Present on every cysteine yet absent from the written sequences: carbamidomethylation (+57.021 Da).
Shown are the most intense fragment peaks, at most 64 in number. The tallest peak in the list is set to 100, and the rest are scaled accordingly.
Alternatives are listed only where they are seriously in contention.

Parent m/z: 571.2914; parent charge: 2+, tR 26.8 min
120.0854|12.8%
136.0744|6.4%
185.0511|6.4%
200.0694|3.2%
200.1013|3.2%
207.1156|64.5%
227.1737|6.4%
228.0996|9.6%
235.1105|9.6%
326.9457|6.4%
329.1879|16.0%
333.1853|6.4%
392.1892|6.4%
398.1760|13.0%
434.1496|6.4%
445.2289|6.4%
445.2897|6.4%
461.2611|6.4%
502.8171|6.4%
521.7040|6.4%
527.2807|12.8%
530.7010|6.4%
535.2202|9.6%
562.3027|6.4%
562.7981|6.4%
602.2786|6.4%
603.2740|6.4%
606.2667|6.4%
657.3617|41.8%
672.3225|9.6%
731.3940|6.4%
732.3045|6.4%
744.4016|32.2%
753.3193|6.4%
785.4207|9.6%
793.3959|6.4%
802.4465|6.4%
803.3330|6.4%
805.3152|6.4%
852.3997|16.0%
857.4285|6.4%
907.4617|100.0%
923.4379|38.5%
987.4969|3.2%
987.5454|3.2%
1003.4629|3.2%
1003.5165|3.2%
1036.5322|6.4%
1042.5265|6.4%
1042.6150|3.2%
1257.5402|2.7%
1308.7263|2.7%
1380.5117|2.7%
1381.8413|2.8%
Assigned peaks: y3 333.1853, y6 657.3617, y6++ 329.1879, y7 744.4016, y8 907.4617, b2 235.1105, b3 398.1760, y8-H2O++ 445.2289, y9-H2O 1036.5322, a2 207.1156, imm(Y) 136.0744
Proposed peptide: SFYSPNLGTR, probability 70%

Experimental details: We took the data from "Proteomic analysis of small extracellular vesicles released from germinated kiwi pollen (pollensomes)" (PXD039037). The material is from Actinidia chinensis. Proteins were cut into peptides with trypsin. The experiment used TripleTOF 6600 as its mass spectrometer.